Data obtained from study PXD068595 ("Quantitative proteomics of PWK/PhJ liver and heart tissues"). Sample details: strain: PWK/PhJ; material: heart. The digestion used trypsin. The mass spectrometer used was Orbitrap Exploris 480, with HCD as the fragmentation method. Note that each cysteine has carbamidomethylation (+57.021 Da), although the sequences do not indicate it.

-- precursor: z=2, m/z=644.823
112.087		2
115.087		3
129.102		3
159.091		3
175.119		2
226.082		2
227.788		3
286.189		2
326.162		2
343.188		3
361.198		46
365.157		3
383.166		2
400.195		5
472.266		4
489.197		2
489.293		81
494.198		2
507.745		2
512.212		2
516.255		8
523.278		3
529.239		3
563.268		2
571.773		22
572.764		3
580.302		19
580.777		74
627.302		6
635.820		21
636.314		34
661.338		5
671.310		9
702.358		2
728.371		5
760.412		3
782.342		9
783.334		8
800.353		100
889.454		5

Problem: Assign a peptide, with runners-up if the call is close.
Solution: ENREVGDWRK, near certain

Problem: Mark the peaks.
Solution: 800.353 is b7; 489.293 is y3; 636.314 is precursor-17(2+); 571.773 is b9(2+); 635.820 is precursor-18(2+); 580.302 is y9(2+); 782.342 is b7-18; 783.334 is b7-17; 661.338 is y5; 889.454 is y7; 400.195 is b3; 472.266 is y3-17; 343.188 is WR internal; 159.091 is imm. W; 529.239 is b4; 129.102 is y1-18; 523.278 is y8(2+); 760.412 is y6; 112.087 is imm. R-17; 286.189 is y2-17; 383.166 is b3-17; 226.082 is b2-18; 512.212 is b4-17

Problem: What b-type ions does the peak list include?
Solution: b3, b4, b7 and b9.

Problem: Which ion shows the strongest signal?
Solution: Peak m/z 800.353 -> b7: the first 7 residues (ENREVGD), charge 1+.

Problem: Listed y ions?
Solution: y3, y5, y6, y7, y8 and y9.